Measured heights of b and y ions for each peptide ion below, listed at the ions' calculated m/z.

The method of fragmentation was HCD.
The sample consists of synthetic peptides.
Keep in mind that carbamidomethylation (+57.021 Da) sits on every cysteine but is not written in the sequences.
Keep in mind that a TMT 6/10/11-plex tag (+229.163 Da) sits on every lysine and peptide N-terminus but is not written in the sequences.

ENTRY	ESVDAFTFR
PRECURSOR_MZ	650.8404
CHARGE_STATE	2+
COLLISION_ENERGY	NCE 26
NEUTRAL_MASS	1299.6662
peak;Peak m/z;int;ion
1;175.1190;14;y1
2;322.1874;2;y2
3;359.2128;10;b1
4;446.2448;3;b2
5;545.3132;3;b3
6;641.3406;100;y5
7;660.3402;97;b4
8;731.3773;7;b5
9;756.3675;4;y6
10;878.4457;12;b6
11;942.4680;10;y8
12;979.4934;11;b7

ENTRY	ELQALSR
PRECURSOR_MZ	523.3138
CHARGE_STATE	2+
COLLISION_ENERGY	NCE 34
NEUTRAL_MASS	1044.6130
peak;Peak m/z;int;ion
1;175.1190;87;y1
2;262.1510;9;y2
3;359.2128;46;b1
4;375.2350;4;y3
5;446.2722;13;y4
6;472.2969;24;b2
7;574.3307;17;y5
8;600.3555;51;b3
9;671.3926;100;b4
10;687.4148;44;y6
11;784.4766;56;b5
12;871.5087;33;b6

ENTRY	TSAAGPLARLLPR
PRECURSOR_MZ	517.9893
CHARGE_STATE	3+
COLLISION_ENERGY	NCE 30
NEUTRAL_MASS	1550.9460
peak;Peak m/z;int;ion
1;175.1190;47;y1
2;272.1717;22;y2
3;331.2179;13;b1
4;363.2427;4;y6^2
5;385.2558;13;y3
6;418.2499;7;b2
7;468.3111;8;y8^2
8;489.2870;30;b3
9;496.8218;6;y9^2
10;498.3398;30;y4
11;527.8140;27;b9^2
12;532.3404;10;y10^2
13;560.3242;24;b4
14;567.8589;11;y11^2
15;584.3560;30;b10^2
16;611.3749;42;y12^2
17;617.3456;100;b5
18;640.8980;99;b11^2
19;689.4244;33;b12^2
20;827.4824;10;b7
21;898.5195;7;b8

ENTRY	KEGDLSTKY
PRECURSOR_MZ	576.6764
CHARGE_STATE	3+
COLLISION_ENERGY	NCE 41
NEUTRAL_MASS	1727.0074
peak;Peak m/z;int;ion
1;182.0812;13;y1
2;294.2177;6;b1^2
3;358.7390;7;b2^2
4;444.7632;100;b4^2
5;501.3052;10;b5^2
6;539.3391;18;y2
7;544.8212;14;b6^2
8;587.4281;7;b1
9;595.3451;6;b7^2
10;640.3867;16;y3
11;727.4188;28;y4
12;840.5028;34;y5
13;888.5191;32;b4
14;1001.6031;7;b5
15;1012.5513;9;y7
16;1088.6353;7;b6
17;1141.5939;9;y8
18;1189.6829;5;b7

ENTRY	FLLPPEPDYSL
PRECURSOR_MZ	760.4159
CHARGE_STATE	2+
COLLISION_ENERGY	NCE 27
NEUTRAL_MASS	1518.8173
peak;Peak m/z;int;ion
1;132.1019;1;y1
2;219.1339;10;y2
3;377.2386;2;b1
4;382.1973;5;y3
5;490.3227;13;b2
6;594.2770;36;y5
7;603.4067;100;b3
8;700.4595;5;b4
9;820.3723;2;y7
10;917.4251;34;y8
11;926.5549;77;b6
12;1138.6345;14;b8
13;1301.6979;4;b9

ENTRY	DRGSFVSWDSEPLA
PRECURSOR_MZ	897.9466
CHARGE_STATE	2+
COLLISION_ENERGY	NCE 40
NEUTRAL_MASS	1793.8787
peak;Peak m/z;int;ion
1;203.1390;33;y2
2;300.1918;50;y3
3;345.1971;16;b1
4;489.7639;13;b7^2
5;501.2982;8;b2
6;582.8036;7;b8^2
7;640.3171;100;b9^2
8;683.8331;14;b10^2
9;725.8517;7;y13^2
10;748.3544;11;b11^2
11;792.4202;11;b5
12;891.4886;10;b6
13;978.5206;12;b7
14;1279.6268;31;b9
15;1450.6962;7;y13
16;1495.7015;7;b11

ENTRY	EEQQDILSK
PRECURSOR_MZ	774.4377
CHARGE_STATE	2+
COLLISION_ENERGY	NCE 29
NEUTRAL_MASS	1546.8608
peak;Peak m/z;int;ion
1;359.2128;30;b1
2;376.2757;29;y1
3;463.3078;47;y2
4;488.2554;41;b2
5;576.3918;36;y3
6;616.3140;19;b3
7;689.4759;94;y4
8;744.3726;21;b4
9;804.5028;19;y5
10;859.3995;100;b5
11;932.5614;16;y6
12;972.4836;29;b6
13;1060.6200;21;y7
14;1085.5676;26;b7
15;1172.5996;15;b8
16;1189.6626;19;y8

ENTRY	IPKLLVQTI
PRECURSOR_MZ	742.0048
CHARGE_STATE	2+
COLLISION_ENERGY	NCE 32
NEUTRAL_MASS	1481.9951
peak;Peak m/z;int;ion
1;132.1019;4;y1
2;233.1496;6;y2
3;343.2543;90;b1
4;361.2082;5;y3
5;455.8281;14;b4^2
6;512.3702;49;b5^2
7;561.9044;70;b6^2
8;570.8813;5;y8^2
9;625.9337;100;b7^2
10;676.4575;55;b8^2
11;797.5649;3;b3
12;910.6490;3;b4
13;1023.7330;7;b5
14;1043.7026;1;y7
15;1122.8015;9;b6
16;1140.7554;51;y8
17;1250.8601;2;b7

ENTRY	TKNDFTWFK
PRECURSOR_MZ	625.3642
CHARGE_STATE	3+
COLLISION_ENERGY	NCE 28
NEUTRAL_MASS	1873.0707
peak;Peak m/z;int;ion
1;331.2179;1;b1
2;344.7415;2;b2^2
3;376.2757;9;y1
4;401.7630;3;b3^2
5;459.2765;100;b4^2
6;523.3442;16;y2
7;532.8107;15;b5^2
8;583.3345;25;b6^2
9;676.3741;10;b7^2
10;709.4235;9;y3
11;749.9084;3;b8^2
12;772.4373;2;y8^2
13;810.4711;5;y4
14;957.5396;13;y5

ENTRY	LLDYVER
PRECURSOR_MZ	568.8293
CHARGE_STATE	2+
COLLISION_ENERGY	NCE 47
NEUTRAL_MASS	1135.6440
peak;Peak m/z;int;ion
1;175.1190;72;y1
2;304.1616;8;y2
3;343.2543;26;b1
4;403.2299;4;y3
5;456.3383;13;b2
6;566.2933;45;y4
7;571.3653;100;b3
8;681.3203;4;y5
9;734.4286;17;b4
10;794.4043;4;y6
11;833.4970;2;b5

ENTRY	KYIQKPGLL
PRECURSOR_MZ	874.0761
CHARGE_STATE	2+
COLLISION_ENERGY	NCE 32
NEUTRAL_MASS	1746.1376
peak;Peak m/z;int;ion
1;399.2602;9;y4
2;587.4281;17;b1
3;674.9496;100;b5^2
4;723.4760;5;b6^2
5;750.4915;8;b2
6;751.9868;20;b7^2
7;756.5181;13;y5
8;808.5287;44;b8^2
9;863.5755;13;b3
10;884.5767;8;y6
11;991.6341;12;b4
12;997.6607;6;y7
13;1160.7241;9;y8
14;1348.8920;4;b5

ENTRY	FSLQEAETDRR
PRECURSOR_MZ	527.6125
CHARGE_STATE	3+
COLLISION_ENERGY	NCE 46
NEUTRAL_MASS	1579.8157
peak;Peak m/z;int;ion
1;166.1137;55;y2^2
2;175.1190;70;y1
3;223.6271;1;y3^2
4;274.1510;8;y4^2
5;331.2201;13;y2
6;374.1908;7;y6^2
7;377.2386;38;b1
8;464.2707;100;b2
9;577.3547;38;b3
10;602.7994;2;y10^2
11;705.4133;18;b4
12;747.3744;1;y6
13;834.4559;7;b5
14;905.4930;2;b6